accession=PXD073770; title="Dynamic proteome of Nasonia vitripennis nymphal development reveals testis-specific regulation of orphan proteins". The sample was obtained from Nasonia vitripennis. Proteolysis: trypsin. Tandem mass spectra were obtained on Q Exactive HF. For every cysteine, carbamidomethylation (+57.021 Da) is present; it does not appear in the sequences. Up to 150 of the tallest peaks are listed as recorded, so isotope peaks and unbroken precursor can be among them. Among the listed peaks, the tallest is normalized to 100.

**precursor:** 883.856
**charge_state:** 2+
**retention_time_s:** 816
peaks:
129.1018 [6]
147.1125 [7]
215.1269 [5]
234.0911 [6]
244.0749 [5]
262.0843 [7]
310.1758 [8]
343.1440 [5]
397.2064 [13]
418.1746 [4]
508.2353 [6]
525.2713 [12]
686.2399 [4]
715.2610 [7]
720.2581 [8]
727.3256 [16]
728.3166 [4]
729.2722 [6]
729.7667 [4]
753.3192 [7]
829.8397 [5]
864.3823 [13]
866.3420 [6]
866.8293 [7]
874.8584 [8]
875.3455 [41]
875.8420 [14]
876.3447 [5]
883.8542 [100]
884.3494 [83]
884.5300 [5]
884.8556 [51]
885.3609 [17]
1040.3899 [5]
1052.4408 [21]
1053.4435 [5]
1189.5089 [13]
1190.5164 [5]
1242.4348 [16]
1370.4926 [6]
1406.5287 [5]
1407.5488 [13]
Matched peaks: y1 +K = 147.1125 | y2 +Y = 310.1758 | y3 +S = 397.2064 | y4 +Q = 525.2713 | y6 +SD = 727.3256 | y7 +H = 864.3823 | y9 +GM = 1052.4408 | y10 +H = 1189.5089 | y12 +GC = 1406.5287 | y13++ +V = 753.3192 | b2 +CT = 262.0843 | b4 +VG = 418.1746 | b6 +CH = 715.2610 | b9 +GMH = 1040.3899 | b11 +SD = 1242.4348 | b12 +Q = 1370.4926 | b13++ +S = 729.2722 | y1-H2O = 129.1018 | y4-NH3 = 508.2353 | b2-H2O = 244.0749 | b3-H2O = 343.1440 | b13-H2O++ = 720.2581 | a2 = 234.0911 | precursor-H2O++ = 874.8584 | precursor-NH3++ = 875.3455 | precursor++ = 883.8542 | precursor-NH3++ isotope = 875.8420 | precursor-NH3++ 2nd isotope = 876.3447 | precursor++ isotope = 884.3494 | precursor++ 2nd isotope = 884.8556 | precursor++ 3rd isotope = 885.3609 | y9 isotope = 1053.4435 | y10 isotope = 1190.5164
Peptide: CTVGCHGMHSDQSYK
Est. probability: 0.99
Mods: only the fixed ones | Formula: C70H107N23O25S3 | Theoretical neutral mass: 1765.6971 Da | Matched intensity: 91% | Cleavages seen: 11 of 14 | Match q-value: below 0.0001 | Order taken from the database: C1-T2, G7-M8, S10-D11